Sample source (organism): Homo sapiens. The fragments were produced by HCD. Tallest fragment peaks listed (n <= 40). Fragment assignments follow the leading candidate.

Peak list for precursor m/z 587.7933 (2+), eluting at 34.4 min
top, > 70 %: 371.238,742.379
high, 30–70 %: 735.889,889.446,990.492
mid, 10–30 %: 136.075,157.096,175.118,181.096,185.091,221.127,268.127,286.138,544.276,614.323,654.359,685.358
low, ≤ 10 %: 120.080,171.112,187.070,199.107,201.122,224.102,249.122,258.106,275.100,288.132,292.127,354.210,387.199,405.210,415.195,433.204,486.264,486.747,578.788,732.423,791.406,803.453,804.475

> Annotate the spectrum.
175.118 [y1 +R], 371.238 [y3 +PV], 486.264 [y4 +D], 614.323 [y5 +Q], 685.358 [y6 +A], 742.379 [y7 +G], 889.446 [y8 +F], 990.492 [y9 +T], 544.276 [y10++ +P], 185.091 [b2 +SP], 286.138 [b3 +T], 433.204 [b4 +F], 354.210 [y3-NH3], 486.747 [y9-H2O++], 268.127 [b3-H2O], 415.195 [b4-H2O], 157.096 [a2], 405.210 [a4], 578.788 [prec-H2O++], 171.112 [int(PT-CO)], 181.096 [int(PT-H2O)], 199.107 [int(PT)], 221.127 [int(TF-CO)], 249.122 [int(TF)], 120.080 [immonium F]

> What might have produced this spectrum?
SPTFGAQDPVR
P(correct): 0.99

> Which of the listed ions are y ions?
y1, y3, y4, y5, y6, y7, y8, y9 and y10.

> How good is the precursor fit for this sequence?
The calculated value is m/z 587.7962, and the resulting error is -4.9 ppm.